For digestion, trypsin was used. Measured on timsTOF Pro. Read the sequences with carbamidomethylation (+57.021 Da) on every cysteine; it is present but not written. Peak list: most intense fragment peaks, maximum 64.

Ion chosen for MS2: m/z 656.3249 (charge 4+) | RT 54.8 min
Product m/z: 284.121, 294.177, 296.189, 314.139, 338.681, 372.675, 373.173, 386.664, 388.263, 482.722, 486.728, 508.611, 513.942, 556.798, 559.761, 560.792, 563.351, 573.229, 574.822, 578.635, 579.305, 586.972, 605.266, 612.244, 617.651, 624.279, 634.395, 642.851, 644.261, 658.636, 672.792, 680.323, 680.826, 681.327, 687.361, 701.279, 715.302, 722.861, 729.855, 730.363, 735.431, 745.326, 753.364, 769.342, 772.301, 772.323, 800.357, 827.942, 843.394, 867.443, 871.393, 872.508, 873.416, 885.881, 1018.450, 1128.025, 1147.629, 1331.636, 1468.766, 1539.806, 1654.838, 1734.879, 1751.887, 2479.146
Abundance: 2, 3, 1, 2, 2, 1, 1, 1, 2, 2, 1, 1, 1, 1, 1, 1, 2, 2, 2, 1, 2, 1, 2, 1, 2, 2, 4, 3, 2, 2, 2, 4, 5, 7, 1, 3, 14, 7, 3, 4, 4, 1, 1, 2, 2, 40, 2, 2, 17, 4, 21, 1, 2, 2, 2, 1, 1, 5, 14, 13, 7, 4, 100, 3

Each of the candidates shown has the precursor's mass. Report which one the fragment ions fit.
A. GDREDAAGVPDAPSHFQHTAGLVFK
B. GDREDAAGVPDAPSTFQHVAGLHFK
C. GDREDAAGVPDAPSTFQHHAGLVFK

A
The matched b and y ions number 19 for A, 14 for B and 16 for C.

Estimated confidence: 99%
Peak identities: y(16) 1751.887, b(8) 772.323, b(9) 871.393, a(9) 843.394, y(13) 1468.766, b(7) 715.302, y(14) 1539.806, y(15) 1654.838, y(6) 634.395, y(7) 735.431, y(16)-H2O++ 867.443, y(16)-NH3 1734.879, y(2) 294.177, y(11)++ 642.851, b(5) 573.229, b(6) 644.261, PDAPSH internal 605.266, y(5) 563.351, y(17)+++ 617.651, y(8) 872.508, b(8)++ 386.664, y(10) 1147.629, y(14)+++ 513.942